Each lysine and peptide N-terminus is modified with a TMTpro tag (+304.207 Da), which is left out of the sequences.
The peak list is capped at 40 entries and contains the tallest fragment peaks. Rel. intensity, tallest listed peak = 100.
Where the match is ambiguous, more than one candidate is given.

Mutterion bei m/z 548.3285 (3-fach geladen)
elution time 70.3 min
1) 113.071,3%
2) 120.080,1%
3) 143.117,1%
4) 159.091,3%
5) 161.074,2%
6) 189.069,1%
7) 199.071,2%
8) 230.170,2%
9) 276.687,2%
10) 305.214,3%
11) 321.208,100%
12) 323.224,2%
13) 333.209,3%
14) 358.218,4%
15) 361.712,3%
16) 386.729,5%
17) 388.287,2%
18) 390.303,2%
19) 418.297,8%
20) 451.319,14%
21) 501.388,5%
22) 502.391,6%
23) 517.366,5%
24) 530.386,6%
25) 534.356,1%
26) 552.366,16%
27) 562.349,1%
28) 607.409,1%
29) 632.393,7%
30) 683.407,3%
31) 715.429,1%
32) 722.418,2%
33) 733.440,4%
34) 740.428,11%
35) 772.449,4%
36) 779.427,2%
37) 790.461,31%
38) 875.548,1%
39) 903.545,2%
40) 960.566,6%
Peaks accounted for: y1 at 451.319 | y2 at 552.366 | y2 2+ at 276.687 | y3 at 683.407 | y4 at 740.428 | b1 at 418.297 | b2 at 517.366 | b3 at 632.393 | b4 at 733.440 | b5 at 790.461 | b6 at 903.545 | b7 at 960.566 | y2-H2O at 534.356 | y4-H2O at 722.418 | y4-H2O 2+ at 361.712 | b4-H2O at 715.429 | b5-H2O at 772.449 | a1 at 390.303 | a6 at 875.548 | internal GM-CO at 161.074 | internal GM at 189.069 | whole tag at 305.214
Call: LVDTGIGMTK - 70%; else IVDTGIGMTK - 25%
The sequence fits with Ile and with Leu.

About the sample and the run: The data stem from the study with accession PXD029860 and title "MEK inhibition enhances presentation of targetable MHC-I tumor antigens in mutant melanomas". Source organism: Homo sapiens. Sample conditions: strain: SK-MEL-28; material: melanoma cells. Proteolytic enzyme: trypsin. Fragmentation by HCD; spectra measured on Orbitrap Exploris 480.